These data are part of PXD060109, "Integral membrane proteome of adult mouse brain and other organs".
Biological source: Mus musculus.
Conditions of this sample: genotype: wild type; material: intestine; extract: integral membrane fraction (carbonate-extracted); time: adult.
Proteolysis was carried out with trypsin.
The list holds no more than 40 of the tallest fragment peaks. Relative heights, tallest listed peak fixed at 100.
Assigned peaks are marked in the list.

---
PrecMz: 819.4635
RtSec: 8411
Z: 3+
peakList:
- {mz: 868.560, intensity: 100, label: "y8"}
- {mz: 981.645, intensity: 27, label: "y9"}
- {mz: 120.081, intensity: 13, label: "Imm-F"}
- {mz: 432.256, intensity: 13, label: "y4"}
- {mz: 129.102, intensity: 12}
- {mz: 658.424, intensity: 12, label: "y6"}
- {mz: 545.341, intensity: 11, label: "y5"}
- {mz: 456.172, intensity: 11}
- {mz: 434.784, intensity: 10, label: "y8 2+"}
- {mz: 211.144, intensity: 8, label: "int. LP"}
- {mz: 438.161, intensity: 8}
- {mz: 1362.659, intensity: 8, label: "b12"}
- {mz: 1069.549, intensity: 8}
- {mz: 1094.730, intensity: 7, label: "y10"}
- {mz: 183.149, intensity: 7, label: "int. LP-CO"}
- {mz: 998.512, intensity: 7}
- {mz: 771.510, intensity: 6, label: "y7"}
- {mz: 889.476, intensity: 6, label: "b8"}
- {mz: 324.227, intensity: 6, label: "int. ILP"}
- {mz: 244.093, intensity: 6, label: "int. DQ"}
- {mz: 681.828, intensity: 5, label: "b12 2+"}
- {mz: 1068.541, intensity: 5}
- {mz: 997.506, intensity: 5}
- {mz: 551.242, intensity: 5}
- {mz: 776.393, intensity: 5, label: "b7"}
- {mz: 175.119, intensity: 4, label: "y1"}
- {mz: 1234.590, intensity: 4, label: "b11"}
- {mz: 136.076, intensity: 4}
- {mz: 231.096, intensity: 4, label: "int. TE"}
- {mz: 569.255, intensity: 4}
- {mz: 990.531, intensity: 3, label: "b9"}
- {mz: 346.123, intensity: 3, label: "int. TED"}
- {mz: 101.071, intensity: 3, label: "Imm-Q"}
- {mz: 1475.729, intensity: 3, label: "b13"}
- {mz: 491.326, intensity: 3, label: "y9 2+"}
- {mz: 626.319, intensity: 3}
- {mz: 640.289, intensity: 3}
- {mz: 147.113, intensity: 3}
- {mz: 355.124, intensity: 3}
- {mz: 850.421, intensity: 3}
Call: LKDQGSFLTEDQILPLLLGISR, 0.99
Calculated mass: 2455.3686 Da
Error: +0.0 ppm
Backbone bonds with an ion: 12 of 21
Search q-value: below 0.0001
From protein: Serine/threonine-protein kinase 16 (Stk16, O88697)
Residues: 113-134
Protein's organism: Mus musculus
Neutral mass: 2455.369 Da
Order not shown by the fragments: L1-F7, E10-D11, G19-S21